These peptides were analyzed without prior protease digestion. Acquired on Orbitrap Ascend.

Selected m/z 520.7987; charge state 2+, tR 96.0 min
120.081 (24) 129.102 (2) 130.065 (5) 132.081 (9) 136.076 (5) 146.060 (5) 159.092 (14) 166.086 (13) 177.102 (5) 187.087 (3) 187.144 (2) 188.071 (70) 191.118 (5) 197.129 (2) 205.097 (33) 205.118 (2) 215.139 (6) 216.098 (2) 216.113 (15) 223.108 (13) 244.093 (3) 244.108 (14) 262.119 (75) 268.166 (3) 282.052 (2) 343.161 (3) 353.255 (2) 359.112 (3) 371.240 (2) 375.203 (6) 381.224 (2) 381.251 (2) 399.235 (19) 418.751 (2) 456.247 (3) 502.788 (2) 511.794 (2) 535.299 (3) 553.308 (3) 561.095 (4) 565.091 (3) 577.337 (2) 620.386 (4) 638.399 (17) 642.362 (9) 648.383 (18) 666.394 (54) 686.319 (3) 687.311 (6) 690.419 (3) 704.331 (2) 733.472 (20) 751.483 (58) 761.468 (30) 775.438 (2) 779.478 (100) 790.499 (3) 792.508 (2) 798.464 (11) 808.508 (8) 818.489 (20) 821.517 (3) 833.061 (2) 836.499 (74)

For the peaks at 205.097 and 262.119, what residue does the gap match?
Taking the difference yields 57.022, in agreement with glycine (G), residue mass 57.021.

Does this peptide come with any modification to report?
No, there is none to report.

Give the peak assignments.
{"b7": 779.478, "y2": 262.119, "b8": 836.499, "a7": 751.483, "b6": 666.394, "y1": 205.097, "b7-H2O": 761.468, "b8-H2O": 818.489, "b3": 399.235, "b6-H2O": 648.383, "a6": 638.399, "immonium W": 159.092, "y2-H2O": 244.108, "y7": 798.464, "y6": 642.362, "a8": 808.508, "a2": 215.139, "y3": 375.203, "PGL internal": 268.166, "b5": 553.308, "y1-H2O": 187.087, "b5-H2O": 535.299, "b8++": 418.751, "parent-H2O++": 511.794, "b3-H2O": 381.224, "PGLI internal": 381.251, "a3": 371.240}

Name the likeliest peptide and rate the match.
#1 ELRPGLIGW: 99%

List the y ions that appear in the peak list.
y1, y2, y3, y6 and y7.

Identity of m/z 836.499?
m/z 836.499 corresponds to b8, i.e. the first 8 residues (ELRPGLIG), charge 1+.